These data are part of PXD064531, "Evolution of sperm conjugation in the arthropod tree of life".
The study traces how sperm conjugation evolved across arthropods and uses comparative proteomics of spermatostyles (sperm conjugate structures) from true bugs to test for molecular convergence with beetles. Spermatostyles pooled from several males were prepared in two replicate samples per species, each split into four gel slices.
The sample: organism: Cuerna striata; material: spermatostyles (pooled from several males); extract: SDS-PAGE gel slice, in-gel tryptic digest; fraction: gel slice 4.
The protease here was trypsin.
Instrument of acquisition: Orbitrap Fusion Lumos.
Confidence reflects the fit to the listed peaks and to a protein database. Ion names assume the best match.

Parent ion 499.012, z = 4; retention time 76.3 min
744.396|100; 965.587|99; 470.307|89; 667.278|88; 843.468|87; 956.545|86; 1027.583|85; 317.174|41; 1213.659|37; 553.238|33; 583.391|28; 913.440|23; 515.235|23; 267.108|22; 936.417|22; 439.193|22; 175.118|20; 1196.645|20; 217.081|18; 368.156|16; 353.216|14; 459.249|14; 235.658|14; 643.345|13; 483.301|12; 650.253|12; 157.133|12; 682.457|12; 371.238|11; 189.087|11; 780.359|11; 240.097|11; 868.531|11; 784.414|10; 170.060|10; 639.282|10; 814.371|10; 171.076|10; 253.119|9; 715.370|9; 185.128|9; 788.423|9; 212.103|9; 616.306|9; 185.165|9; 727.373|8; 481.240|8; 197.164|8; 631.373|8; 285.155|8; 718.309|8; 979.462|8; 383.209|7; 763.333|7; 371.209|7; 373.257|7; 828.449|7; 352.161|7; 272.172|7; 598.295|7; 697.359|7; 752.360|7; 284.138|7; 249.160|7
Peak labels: 643.35 is y5 | 744.40 is y6 +T | 843.47 is y7 +V | 956.55 is y8 +L | 1027.58 is y9 +A | 1213.66 is y10 +W | 267.11 is b2 +HE | 368.16 is b3 +T | 439.19 is b4 +A | 553.24 is b5 +N | 667.28 is b6 +N | 780.36 is b7 +I | 616.31 is b16^3 | 727.37 is y6-NH3 | 1196.65 is y10-NH3 | 650.25 is b6-NH3 | 763.33 is b7-NH3 | 639.28 is a6 | 752.36 is a7 | 157.13 is int(AL-CO) | 185.13 is int(AL) | 371.21 is int(IWA)
Possible peptides:
1. HETANNIWALVTNRPEK - almost certain, 99%
Chemical formula: C87H137N27O27; Theoretical neutral mass: 1992.0177 Da; Bonds covered: 12 of 16; Order taken from the database: H1-E2, N13-E16
Looks chimeric with: TDEGKPWVLPVVR (3+, m/z 499.28): 175.12 is y1 | 217.08 is b2 | 373.26 is y3 | 470.31 is y4 | 583.39 is y5 | 682.46 is y6 | 814.37 is b7 | 868.53 is y7 | 913.44 is b8 | 965.59 is y8